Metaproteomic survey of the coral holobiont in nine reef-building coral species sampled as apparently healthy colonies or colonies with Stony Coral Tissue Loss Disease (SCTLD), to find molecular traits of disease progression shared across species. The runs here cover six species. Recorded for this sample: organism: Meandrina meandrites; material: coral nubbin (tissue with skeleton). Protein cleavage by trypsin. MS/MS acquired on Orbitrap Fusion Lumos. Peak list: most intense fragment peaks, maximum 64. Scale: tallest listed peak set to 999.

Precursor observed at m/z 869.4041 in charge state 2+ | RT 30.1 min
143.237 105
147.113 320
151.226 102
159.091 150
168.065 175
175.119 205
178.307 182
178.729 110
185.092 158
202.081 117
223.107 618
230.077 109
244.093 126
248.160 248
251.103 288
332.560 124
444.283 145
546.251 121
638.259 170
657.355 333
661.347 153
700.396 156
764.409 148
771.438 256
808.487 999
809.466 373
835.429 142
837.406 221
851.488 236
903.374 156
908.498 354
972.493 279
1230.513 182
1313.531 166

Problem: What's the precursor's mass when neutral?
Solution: 1736.794 Da, obtained as 2 × (m/z − 1.00728).

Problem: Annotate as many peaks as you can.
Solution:
147.11	y1
159.09	imm(W)
223.11	a2
248.16	y2
251.10	b2
444.28	y4-CH4SO
638.26	b5
700.40	y6-CH4SO
771.44	y7-CH4SO
835.43	y7
837.41	precursor-CH4SO++
903.37	b7
908.50	y8-CH4SO
972.49	y8
1230.51	b10

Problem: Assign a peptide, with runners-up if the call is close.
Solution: SYSNWQHAQQM[Oxidation]LTK
Confidence: secure

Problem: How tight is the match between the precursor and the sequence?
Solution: m/z (calc) = 869.4043; error = -0.2 ppm.

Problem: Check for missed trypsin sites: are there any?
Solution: It has none.

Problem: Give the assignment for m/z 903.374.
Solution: m/z 903.374, ion b7, the first 7 residues (SYSNWQH), charge 1+.

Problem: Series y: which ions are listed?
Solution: y1, y2, y7 and y8.